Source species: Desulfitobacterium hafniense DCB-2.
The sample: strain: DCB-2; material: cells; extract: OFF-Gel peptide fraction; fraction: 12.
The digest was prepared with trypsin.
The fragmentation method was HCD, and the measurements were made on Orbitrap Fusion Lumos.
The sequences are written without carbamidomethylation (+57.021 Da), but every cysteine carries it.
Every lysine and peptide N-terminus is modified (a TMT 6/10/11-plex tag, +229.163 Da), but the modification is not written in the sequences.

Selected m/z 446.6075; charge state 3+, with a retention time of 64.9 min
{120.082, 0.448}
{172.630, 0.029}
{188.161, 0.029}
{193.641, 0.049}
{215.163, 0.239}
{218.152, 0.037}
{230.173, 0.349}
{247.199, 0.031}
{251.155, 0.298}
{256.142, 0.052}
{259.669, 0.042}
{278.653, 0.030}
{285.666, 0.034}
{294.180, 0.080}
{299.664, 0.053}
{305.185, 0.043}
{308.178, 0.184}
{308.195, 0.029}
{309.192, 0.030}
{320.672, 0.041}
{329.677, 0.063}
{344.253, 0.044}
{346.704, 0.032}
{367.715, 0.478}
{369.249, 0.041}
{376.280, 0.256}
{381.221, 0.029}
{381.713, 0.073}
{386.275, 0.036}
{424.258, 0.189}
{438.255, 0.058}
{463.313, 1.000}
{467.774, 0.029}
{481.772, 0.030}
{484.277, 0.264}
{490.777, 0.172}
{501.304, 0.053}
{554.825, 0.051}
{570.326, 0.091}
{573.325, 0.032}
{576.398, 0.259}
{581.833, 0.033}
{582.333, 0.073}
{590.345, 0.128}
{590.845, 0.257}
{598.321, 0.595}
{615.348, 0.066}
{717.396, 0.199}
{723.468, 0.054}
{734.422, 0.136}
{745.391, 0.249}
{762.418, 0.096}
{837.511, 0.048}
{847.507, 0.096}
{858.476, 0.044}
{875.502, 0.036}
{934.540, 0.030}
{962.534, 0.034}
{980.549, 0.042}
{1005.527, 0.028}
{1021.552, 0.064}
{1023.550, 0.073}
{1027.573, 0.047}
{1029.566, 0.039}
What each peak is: 120.082 = immonium F | 193.641 = b1++ | 230.173 = whole tag | 251.155 = b2++ | 299.664 = b3-NH3++ | 308.178 = b3++ | 376.280 = y1 | 381.713 = b4++ | 386.275 = b1 | 438.255 = b5++ | 463.313 = y2 | 481.772 = b6++ | 484.277 = b2-NH3 | 501.304 = b2 | 576.398 = y3 | 598.321 = b3-NH3 | 615.348 = b3 | 723.468 = y4 | 734.422 = a4 | 745.391 = b4-NH3 | 762.418 = b4 | 837.511 = y5 | 847.507 = a5 | 858.476 = b5-NH3 | 875.502 = b5 | 934.540 = a6 | 962.534 = b6
Sequences that fit: {"RDNFLSK": "firm, 99%"}
Modified residues: only the fixed ones | Elemental formula: C54[13C]8H102N14[15N]2O16 | Calculated monoisotopic mass: 1336.7869 Da | Error: +10.3 ppm | Cleavages seen: 6 of 6 | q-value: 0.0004 | Source protein: Cobyrinate a,c-diamide synthase (cbiA, Q24Q43) | Position in protein: 411-417 | Species: Desulfitobacterium hafniense | Measured neutral mass: 1336.801 Da